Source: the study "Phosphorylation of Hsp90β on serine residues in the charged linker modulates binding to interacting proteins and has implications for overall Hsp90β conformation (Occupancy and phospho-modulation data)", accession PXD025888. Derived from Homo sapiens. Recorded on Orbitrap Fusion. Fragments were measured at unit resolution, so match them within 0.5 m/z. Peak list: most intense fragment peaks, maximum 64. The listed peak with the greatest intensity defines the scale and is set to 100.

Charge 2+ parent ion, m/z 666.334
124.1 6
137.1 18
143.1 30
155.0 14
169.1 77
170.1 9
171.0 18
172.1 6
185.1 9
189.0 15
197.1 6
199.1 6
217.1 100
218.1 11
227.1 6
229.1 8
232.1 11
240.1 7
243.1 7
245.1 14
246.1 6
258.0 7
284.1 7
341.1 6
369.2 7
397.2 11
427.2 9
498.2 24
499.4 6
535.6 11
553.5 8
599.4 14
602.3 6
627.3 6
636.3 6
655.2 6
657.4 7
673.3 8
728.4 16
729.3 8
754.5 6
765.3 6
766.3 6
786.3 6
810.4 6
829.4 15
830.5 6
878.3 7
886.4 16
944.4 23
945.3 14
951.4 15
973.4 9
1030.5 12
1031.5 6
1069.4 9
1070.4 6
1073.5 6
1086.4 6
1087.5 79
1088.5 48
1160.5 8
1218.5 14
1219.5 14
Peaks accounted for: {"155.0": "y1+", "397.2": "y3+", "498.2": "y4+", "599.4": "y5+", "728.4": "y6+", "829.4": "y7+", "886.4": "y8+", "973.4": "y9+", "1030.5": "y10+", "1087.5": "y11+", "1218.5": "y12+", "245.1": "b2+", "137.1": "y1-H2O+", "1069.4": "y11-H2O+", "227.1": "b2-H2O+", "341.1": "b4-H2O+", "217.1": "a2+", "657.4": "precursor-H2O++", "729.3": "y6+ isotope", "830.5": "y7+ isotope", "1031.5": "y10+ isotope", "1088.5": "y11+ isotope"}
Possible peptides:
* IMGGSGTETTLEK[Label:13C(6)15N(2)], probability 0.99
Mods: a heavy SILAC label on K13
Formula: C48[13C]6H94N12[15N]2O22S
Share of listed intensity explained: 50%
From protein: Leucine zipper protein 1 (LUZP1, Q86V48)
Location: 768-780
Measured neutral mass: 1330.653 Da
Order not fixed by the main ion series: L11-E12